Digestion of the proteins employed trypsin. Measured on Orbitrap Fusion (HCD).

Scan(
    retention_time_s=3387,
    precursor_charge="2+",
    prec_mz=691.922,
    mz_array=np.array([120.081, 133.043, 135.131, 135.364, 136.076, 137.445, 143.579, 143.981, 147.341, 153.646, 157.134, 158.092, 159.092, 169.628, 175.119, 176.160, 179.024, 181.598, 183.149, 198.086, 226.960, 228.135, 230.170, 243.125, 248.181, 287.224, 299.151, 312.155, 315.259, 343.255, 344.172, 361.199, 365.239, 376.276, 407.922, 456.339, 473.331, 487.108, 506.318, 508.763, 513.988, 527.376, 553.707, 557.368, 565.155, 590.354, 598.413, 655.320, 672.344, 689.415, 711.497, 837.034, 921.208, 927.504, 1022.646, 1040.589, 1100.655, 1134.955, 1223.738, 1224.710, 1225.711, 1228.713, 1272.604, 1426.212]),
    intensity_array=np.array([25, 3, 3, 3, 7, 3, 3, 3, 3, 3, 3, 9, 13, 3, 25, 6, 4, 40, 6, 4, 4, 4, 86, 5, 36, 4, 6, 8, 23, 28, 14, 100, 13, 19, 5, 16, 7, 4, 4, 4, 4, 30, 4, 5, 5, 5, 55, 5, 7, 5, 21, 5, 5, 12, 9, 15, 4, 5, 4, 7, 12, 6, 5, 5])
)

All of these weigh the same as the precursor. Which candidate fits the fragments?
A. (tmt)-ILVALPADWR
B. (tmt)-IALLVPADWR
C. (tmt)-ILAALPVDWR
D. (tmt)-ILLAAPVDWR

Choice C, (tmt)-ILAALPVDWR. b and y ions with a match: 7 for A, 6 for B, 11 for C and 9 for D.

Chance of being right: 99%
Peak identities:
* 361.20 = y2
* 230.17 = cleaved tag
* 598.41 = b4
* 527.38 = b3
* 343.26 = b1
* 175.12 = y1
* 315.26 = a1
* 711.50 = b5
* 456.34 = b2
* 1040.59 = y9
* 344.17 = y2-NH3
* 159.09 = Imm-W
* 927.50 = y8
* 158.09 = y1-NH3
* 1022.65 = b8
* 312.16 = int(PVD)
* 672.34 = y5
* 655.32 = y5-NH3